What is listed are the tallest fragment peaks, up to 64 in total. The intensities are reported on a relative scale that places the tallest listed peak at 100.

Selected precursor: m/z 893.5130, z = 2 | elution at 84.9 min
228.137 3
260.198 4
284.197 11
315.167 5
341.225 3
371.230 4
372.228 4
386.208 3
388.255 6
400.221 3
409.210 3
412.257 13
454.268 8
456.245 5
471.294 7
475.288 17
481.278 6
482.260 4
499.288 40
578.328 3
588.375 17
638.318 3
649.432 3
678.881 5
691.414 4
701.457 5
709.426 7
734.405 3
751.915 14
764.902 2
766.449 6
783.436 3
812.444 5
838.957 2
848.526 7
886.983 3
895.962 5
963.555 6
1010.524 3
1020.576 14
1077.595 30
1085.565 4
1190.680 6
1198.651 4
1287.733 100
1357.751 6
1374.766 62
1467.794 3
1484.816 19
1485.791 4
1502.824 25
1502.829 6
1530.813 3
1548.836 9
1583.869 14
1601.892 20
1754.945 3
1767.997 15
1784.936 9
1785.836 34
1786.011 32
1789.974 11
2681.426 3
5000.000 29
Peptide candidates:
#1 AIVQSPLGGDFILSQLK 99%
PTMs: none | Calculated mass: 1785.0036 Da | Precursor mass error: +4.4 ppm | Cleavages seen: 14 of 16 | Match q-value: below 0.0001 | Observed mass: 1785.011 Da | Order not shown by the fragments: A1-I2, L16-K17
Fragment ions:
228.14 → internal VQ
260.20 → y2
284.20 → b3
315.17 → internal VQS
371.23 → y3-17
388.26 → y3
412.26 → b4
471.29 → a5
475.29 → y4
481.28 → b5-18
482.26 → b5-17
499.29 → b5
578.33 → b6-18
588.38 → y5
678.88 → y13-18(2+)
691.41 → b7-18
701.46 → y6
709.43 → b7
751.92 → y14(2+)
766.45 → b8
848.53 → y7
963.56 → y8
1020.58 → y9
1077.60 → y10
1085.57 → b11
1190.68 → y11
1198.65 → b12
1287.73 → y12
1357.75 → y13-17
1374.77 → y13
1484.82 → y14-18
1485.79 → y14-17
1502.82 → y14
1583.87 → y15-18
1601.89 → y15
1786.01 → parent

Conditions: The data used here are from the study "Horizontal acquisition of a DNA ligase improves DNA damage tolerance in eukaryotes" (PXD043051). Sample source (organism): Adineta vaga. The sample: material: whole animal soluble protein extract. Proteins were subjected to digestion with trypsin. Instrument of acquisition: timsTOF Pro.